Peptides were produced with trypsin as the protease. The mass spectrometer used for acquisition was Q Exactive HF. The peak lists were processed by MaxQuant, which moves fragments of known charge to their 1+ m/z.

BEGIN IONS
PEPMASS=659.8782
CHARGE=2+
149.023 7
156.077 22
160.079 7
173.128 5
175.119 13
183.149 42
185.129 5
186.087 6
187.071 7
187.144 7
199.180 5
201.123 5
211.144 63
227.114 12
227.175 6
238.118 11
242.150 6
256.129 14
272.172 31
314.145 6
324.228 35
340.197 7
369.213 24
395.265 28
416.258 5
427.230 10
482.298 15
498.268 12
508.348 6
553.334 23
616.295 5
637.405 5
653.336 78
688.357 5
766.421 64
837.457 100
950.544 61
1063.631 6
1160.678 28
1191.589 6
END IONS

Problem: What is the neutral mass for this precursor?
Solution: A neutral mass of 1317.742 Da follows from (m/z − 1.00728) × 2.

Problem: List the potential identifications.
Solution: ASPLLAIGQQLAH (prob. 0.99)

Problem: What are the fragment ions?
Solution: 156.077 (y1), 183.149 (internal-PL-CO), 185.129 (internal-LA), 186.087 (internal-GQ), 199.180 (internal-LL-CO), 211.144 (internal-PL), 227.114 (y2), 227.175 (internal-LL), 238.118 (b3-H2O), 242.150 (internal-QL), 256.129 (b3), 314.145 (internal-GQQ), 324.228 (internal-PLL), 340.197 (y3), 369.213 (b4), 395.265 (internal-PLLA), 427.230 (internal-IGQQ), 482.298 (b5), 508.348 (internal-PLLAI), 553.334 (b6), 653.336 (y6), 766.421 (y7), 837.457 (y8), 950.544 (y9), 1063.631 (y10), 1160.678 (y11)

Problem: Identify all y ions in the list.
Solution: y1, y2, y3, y6, y7, y8, y9, y10 and y11.

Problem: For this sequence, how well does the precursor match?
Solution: theoretical_mz=659.8775; error=+1.0 ppm.

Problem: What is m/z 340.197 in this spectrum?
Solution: You are looking at y3 at m/z 340.197, which corresponds to the last 3 residues (LAH), charge 1+.

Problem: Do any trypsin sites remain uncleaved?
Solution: None were missed.